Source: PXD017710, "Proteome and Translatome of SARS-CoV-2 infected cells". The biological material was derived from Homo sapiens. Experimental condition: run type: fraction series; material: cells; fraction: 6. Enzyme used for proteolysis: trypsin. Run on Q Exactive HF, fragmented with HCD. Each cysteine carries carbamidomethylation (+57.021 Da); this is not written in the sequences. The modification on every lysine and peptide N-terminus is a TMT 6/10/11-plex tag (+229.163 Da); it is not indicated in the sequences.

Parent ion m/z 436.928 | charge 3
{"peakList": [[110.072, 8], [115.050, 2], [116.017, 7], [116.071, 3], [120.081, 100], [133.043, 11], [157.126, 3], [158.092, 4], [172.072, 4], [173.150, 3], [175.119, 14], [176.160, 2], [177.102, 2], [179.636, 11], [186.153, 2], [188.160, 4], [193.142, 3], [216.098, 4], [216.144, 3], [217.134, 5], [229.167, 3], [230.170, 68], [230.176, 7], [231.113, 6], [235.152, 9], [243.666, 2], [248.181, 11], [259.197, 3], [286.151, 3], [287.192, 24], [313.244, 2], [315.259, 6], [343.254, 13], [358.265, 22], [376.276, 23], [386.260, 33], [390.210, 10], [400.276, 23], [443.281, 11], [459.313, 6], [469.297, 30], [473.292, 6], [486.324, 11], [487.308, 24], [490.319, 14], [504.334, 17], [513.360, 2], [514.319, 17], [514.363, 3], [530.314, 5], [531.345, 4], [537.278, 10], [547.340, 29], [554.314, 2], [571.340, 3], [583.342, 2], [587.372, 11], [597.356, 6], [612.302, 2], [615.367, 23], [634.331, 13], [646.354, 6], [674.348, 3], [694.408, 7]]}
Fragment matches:
| m/z | ion |
|---|---|
| 376.276 | y1 +K |
| 490.319 | y2 +N |
| 547.340 | y3 +G |
| 694.408 | y4 +F |
| 287.192 | b1 +G |
| 386.260 | b2 +V |
| 487.308 | b3 +T |
| 615.367 | b4 +Q |
| 473.292 | y2-NH3 |
| 530.314 | y3-NH3 |
| 469.297 | b3-H2O |
| 597.356 | b4-H2O |
| 259.197 | a1 |
| 358.265 | a2 |
| 459.313 | a3 |
| 587.372 | a4 |
| 172.072 | internal GN |
| 120.081 | Imm-F |
| 230.170 | whole tag |
Proposed peptide: GVTQFGNK
Estimated confidence: confident
Mods: only the fixed ones; Formula: C53[13C]8H99N13[15N]2O16; Monoisotopic mass: 1307.7603 Da; Bond coverage: 7 of 7; Species: Homo sapiens; Neutral mass: 1307.762 Da
Looks chimeric with: IGNCPFSQR (3+, m/z 436.56): y1 175.119, y3 390.210, b2 400.276, b3 514.319, y4 537.278, y5 634.331, b4 674.348